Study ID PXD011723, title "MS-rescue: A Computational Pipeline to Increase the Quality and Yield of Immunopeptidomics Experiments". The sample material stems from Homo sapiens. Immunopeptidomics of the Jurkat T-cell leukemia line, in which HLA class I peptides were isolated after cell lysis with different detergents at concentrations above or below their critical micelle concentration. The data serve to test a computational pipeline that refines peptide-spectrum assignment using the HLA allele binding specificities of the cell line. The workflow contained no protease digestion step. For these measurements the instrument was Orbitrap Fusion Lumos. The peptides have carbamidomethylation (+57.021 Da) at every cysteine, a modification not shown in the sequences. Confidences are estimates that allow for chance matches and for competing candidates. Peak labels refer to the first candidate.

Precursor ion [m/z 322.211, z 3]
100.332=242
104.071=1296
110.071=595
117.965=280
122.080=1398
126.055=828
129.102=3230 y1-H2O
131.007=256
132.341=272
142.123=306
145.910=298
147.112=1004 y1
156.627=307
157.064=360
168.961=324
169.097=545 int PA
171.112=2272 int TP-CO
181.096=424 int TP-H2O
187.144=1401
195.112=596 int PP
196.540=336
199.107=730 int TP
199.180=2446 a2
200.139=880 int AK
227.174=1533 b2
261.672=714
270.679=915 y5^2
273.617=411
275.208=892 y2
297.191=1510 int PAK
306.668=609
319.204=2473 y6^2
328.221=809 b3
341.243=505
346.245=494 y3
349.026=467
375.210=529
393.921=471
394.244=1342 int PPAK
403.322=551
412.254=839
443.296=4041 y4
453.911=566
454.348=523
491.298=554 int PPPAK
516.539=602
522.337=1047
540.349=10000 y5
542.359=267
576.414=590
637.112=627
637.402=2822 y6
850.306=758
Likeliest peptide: IITPPPAKK
Confidence: near certain, 99%
Close rivals: -
PTMs: none | Monoisotopic mass: 963.6117 Da | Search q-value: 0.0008